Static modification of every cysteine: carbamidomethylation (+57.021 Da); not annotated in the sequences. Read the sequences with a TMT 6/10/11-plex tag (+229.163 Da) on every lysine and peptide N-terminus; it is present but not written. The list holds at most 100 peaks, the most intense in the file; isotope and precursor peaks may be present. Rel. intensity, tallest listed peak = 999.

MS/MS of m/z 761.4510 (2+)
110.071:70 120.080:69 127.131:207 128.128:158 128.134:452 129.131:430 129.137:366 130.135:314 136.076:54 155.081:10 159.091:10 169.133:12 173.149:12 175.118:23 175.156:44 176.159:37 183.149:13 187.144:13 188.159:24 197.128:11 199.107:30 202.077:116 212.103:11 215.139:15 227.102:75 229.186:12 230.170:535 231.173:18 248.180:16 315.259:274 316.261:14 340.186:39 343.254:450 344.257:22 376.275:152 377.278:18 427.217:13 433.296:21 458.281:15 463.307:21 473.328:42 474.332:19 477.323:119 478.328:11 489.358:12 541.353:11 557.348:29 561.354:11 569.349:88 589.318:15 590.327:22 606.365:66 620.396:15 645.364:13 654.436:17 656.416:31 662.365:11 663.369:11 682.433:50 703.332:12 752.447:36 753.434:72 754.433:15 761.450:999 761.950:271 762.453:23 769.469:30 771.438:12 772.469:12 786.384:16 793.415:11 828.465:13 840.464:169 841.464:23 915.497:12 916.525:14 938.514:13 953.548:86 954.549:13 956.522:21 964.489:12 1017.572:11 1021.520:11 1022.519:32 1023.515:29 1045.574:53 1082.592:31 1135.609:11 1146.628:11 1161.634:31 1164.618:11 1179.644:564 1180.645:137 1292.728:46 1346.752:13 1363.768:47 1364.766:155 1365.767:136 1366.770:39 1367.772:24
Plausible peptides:
1. LPEISFETK	almost certain
PTMs: only the fixed ones
Monoisotopic mass: 1520.8856 Da
Precursor error: +1.2 ppm
Bonds covered: 8 of 8
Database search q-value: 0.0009
Protein: TIGR02452 family protein (EU348_19295, A0A411DU71)
Measured neutral mass: 1520.887 Da
Termini: one end was not made by the enzyme
Order not shown by the fragments: none
Annotation:
* 120.080 = Imm-F
* 127.131 = reporter
* 128.128 = reporter
* 128.134 = reporter
* 129.131 = reporter
* 129.137 = reporter
* 130.135 = reporter
* 199.107 = int PE-CO
* 227.102 = int PE
* 230.170 = whole tag
* 231.173 = whole tag M+1
* 315.259 = a1
* 316.261 = a1 M+1
* 340.186 = int PEI
* 343.254 = b1
* 344.257 = b1 M+1
* 376.275 = y1
* 377.278 = y1 M+1
* 427.217 = int PEIS
* 477.323 = y2
* 478.328 = y2 M+1
* 541.353 = a3
* 569.349 = b3
* 590.327 = y8++
* 606.365 = y3
* 654.436 = a4
* 682.433 = b4
* 703.332 = int PEISFE
* 752.447 = p-H2O++
* 753.434 = y4
* 754.433 = y4 M+1
* 761.450 = p++
* 761.950 = p++ M+1
* 762.453 = p++ M+2
* 769.469 = b5
* 840.464 = y5
* 841.464 = y5 M+1
* 916.525 = b6
* 953.548 = y6
* 954.549 = y6 M+1
* 1045.574 = b7
* 1082.592 = y7
* 1146.628 = b8
* 1161.634 = y8-H2O
* 1179.644 = y8
* 1180.645 = y8 M+1

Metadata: The sample is from Chryseobacterium sp. P567. Sample details: strain: WX1; material: cells; time: 24 h; medium: doxycycline degradation medium. Protein digestion was performed with trypsin. Setup: Orbitrap Exploris 480, HCD.